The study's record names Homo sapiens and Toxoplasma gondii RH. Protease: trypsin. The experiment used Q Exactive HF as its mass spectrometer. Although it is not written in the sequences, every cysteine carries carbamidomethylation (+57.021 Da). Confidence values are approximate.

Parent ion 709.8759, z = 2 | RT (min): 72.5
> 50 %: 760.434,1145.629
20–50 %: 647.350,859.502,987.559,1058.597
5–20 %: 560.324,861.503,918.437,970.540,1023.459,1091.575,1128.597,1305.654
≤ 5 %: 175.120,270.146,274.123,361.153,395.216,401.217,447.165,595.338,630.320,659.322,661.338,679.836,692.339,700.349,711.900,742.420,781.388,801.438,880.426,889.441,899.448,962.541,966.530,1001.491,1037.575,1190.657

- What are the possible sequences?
  ICSAQVLSGTGGLR
Conf.: confident, 99%
Also possible: none found

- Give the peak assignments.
  175.120 -> y1, 274.123 -> b2, 361.153 -> b3, 447.165 -> internal CSAQ, 630.320 -> y7-NH3, 647.350 -> y7, 659.322 -> b6, 742.420 -> y8-H2O, 760.434 -> y8, 859.502 -> y9, 970.540 -> y10-NH3, 987.559 -> y10, 1058.597 -> y11, 1128.597 -> y12-NH3, 1145.629 -> y12, 1305.654 -> y13

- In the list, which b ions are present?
  b2, b3 and b6.

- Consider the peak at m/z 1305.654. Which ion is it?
  mz=1305.654; ion=y13; description=the last 13 residues (CSAQVLSGTGGLR), charge 1+

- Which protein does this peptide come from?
  Aspartate aminotransferase (TGVEG_248600, A0A125YKR6, Toxoplasma gondii), residues 287 to 300; number of other genes with the same peptide: 1.

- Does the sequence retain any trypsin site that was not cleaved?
  No, none.